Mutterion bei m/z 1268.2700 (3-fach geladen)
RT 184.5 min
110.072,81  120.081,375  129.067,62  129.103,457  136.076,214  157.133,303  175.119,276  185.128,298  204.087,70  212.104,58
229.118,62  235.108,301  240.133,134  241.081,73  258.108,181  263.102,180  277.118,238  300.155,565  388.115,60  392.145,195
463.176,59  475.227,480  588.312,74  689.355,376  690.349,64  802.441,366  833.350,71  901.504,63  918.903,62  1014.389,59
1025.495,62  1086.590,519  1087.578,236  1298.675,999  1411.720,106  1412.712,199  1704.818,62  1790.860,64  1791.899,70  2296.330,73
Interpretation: ALDFEQEM[+15.9949]ATAASSSSLEKSYELPDGQVITIGNER [very likely]
Mods: oxidation on M8; Formula: C161H256N42O62S; Monoisotopic mass: 3801.7891 Da; Precursor error: -0.2 ppm; Share of listed intensity explained: 74%; Bonds covered: 10 of 34; Precursor neutral mass: 3801.788 Da
Assignments:
110.072,81(unassigned)  120.081,375(immonium F)  129.067,62(unassigned)  129.103,457(unassigned)  136.076,214(immonium Y)  157.133,303(a2)  175.119,276(y1)  185.128,298(b2)  204.087,70(unassigned)  212.104,58(unassigned)
229.118,62(int LD)  235.108,301(int DF-CO)  240.133,134(unassigned)  241.081,73(unassigned)  258.108,181(int EQ)  263.102,180(int DF)  277.118,238(int FE)  300.155,565(b3)  388.115,60(unassigned)  392.145,195(int DFE)
463.176,59(unassigned)  475.227,480(y4)  588.312,74(y5)  689.355,376(y6)  690.349,64(unassigned)  802.441,366(y7)  833.350,71(unassigned)  901.504,63(y8)  918.903,62(unassigned)  1014.389,59(unassigned)
1025.495,62(unassigned)  1086.590,519(y10)  1087.578,236(unassigned)  1298.675,999(y12)  1411.720,106(unassigned)  1412.712,199(unassigned)  1704.818,62(unassigned)  1790.860,64(unassigned)  1791.899,70(unassigned)  2296.330,73(unassigned)

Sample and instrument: The analysed material came from Homo sapiens. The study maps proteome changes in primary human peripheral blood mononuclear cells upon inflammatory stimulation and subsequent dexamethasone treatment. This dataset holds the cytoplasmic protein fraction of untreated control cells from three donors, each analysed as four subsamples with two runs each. Experimental condition: material: peripheral blood mononuclear cells; treatment: untreated control; extract: cytoplasmic proteins; method: LC-MS/MS, Q Exactive. Fragmented by HCD.